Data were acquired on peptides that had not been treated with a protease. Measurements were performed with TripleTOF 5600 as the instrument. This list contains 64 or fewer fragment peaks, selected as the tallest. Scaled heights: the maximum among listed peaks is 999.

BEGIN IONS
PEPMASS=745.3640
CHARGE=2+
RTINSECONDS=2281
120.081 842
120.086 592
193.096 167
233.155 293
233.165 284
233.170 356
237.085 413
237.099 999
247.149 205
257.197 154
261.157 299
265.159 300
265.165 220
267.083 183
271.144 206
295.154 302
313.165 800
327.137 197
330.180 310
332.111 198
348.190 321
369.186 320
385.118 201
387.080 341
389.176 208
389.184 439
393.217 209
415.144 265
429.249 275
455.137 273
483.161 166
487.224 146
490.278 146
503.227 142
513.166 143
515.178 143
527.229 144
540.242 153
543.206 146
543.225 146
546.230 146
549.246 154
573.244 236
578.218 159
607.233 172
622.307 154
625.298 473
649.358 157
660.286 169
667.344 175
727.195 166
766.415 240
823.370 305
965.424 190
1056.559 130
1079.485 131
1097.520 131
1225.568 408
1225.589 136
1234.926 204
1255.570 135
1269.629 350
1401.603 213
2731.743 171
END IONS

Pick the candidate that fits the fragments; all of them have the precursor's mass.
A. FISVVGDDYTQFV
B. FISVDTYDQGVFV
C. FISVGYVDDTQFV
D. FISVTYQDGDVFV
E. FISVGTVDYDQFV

C, FISVGYVDDTQFV. Matched b and y ion counts: 6 for A, 4 for B, 9 for C, 4 for D and 6 for E.

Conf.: confident
Peak labels:
Imm-F	120.081
b11+	1225.568
b3+	348.190
b3-H2O+	330.180
y7+	823.370
y2+	265.159
b2+	261.157
a2+	233.165
b4-H2O+	429.249
b7+	766.415
y3+	393.217
internal DDT	332.111
b6+	667.344
b10+	1097.520
b10-H2O+	1079.485